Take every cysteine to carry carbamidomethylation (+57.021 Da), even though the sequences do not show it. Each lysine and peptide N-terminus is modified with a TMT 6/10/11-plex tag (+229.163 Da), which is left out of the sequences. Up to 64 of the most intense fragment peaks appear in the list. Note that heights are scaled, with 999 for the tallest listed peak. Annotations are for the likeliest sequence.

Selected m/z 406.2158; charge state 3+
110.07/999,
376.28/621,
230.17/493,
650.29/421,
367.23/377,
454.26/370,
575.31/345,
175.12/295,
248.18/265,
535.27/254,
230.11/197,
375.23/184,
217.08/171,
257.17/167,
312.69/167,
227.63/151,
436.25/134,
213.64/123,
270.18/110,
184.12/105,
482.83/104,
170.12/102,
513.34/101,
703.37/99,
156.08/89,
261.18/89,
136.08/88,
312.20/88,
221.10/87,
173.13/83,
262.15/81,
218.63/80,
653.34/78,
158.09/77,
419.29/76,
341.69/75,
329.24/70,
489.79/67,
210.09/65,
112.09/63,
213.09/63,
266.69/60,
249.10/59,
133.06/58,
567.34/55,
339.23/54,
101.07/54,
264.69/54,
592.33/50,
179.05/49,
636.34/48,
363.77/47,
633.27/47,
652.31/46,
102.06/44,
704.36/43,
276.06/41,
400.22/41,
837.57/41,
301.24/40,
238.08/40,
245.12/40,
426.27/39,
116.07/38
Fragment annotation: y1 +R at 175.12, y2 +S at 262.15, y3 +L at 375.23, y4 +C at 535.27, b1 +H at 367.23, b1²⁺ at 184.12, b4²⁺ +LDS at 341.69, y1-NH3 at 158.09, y2-NH3 at 245.12, a1 at 339.23, a3 at 567.34, imm. H at 110.07, imm. R-NH3 at 112.09, intact tag at 230.17
Matches:
- HLDSCLSR (95%)
Modifications: only the fixed ones
Chemical formula: C47[13C]4H86N15[15N]O16S
Calculated monoisotopic mass: 1215.6233 Da
Mass error: +1.9 ppm
Bond coverage: 5 of 7
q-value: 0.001

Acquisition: Sampled organism(s): Rattus norvegicus. Experimental condition: material: adenohypophysis; multiplexed conditions: negative control and GnRH (gonadorelin) treated. The digesting enzyme was trypsin. Measured on Q Exactive HF (HCD).